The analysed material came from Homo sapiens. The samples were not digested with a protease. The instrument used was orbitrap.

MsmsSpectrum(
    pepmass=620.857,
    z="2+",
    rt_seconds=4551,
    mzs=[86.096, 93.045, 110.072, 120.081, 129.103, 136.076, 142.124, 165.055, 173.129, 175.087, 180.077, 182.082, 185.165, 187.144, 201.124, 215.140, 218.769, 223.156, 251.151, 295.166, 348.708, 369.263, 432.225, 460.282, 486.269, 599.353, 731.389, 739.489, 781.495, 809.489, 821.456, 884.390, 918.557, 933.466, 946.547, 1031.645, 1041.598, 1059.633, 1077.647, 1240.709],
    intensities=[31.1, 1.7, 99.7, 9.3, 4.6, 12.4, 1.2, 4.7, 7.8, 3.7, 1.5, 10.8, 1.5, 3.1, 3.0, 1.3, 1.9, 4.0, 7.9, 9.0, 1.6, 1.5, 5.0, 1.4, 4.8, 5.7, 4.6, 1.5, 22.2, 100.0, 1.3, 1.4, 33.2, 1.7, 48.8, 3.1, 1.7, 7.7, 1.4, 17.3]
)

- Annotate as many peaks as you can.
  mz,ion
182.08,y1
295.17,y2
432.23,y3
201.12,b2
486.27,b4
599.35,b5
348.71,b6++
809.49,b7
946.55,b8
1059.63,b9
173.13,a2
781.50,a7
918.56,a8
1031.65,a9
1240.71,parent
223.16,int. LH-CO
251.15,int. LH
86.10,imm L/I
110.07,imm H
136.08,imm Y

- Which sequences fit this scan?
  SIERLPLHLY
ID confidence: confident, 99%